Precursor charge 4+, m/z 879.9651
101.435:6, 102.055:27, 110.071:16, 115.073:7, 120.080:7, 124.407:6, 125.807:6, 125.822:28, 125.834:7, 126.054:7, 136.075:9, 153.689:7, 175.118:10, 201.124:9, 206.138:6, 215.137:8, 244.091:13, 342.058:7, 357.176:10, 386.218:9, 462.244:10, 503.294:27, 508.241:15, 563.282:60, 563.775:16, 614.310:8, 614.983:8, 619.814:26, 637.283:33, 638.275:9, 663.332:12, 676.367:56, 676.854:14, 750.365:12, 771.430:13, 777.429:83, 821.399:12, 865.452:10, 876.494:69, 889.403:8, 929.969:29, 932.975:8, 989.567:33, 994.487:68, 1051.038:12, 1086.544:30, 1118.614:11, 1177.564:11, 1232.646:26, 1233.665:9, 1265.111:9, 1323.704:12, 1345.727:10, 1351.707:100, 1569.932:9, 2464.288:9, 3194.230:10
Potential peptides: {"SGNTFRPEVHLLPPPSEELALNELVTLTCLAR": "99%"}
Modifications: none
Chemical formula: C156H254N42O48S
Matched intensity: 74%
Cleavages seen: 17 of 31
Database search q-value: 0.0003
Assignments: 1351.707 (b12), 777.429 (y7), 876.494 (y8), 994.487 (b18^2+), 563.282 (b10^2+), 676.367 (b12^2+), 989.567 (y9), 637.283 (internal-PPPSEE), 1086.544 (b20^2+), 929.969 (b17^2+), 102.055 (imm. E), 619.814 (b11^2+), 1232.646 (y11), 110.071 (imm. H), 508.241 (internal-PPPSE), 244.091 (internal-NE), 1051.038 (b19^2+), 663.332 (b6), 1323.704 (a12), 1118.614 (y10), 357.176 (internal-LNE), 175.118 (y1), 462.244 (y4), 1345.727 (y12), 865.452 (b16^2+), 201.124 (internal-VT), 889.403 (b8), 215.137 (internal-TL), 120.080 (imm. F)

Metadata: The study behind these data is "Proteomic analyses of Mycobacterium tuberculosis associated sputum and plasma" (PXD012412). Species listed for the study: Mycobacterium tuberculosis and Homo sapiens. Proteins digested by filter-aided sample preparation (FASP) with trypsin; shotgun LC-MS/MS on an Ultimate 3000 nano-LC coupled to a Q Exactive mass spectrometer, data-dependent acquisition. Sample conditions: extract: FASP tryptic digest. Proteolysis was carried out with trypsin. Recorded with HCD fragmentation (instrument: Q Exactive).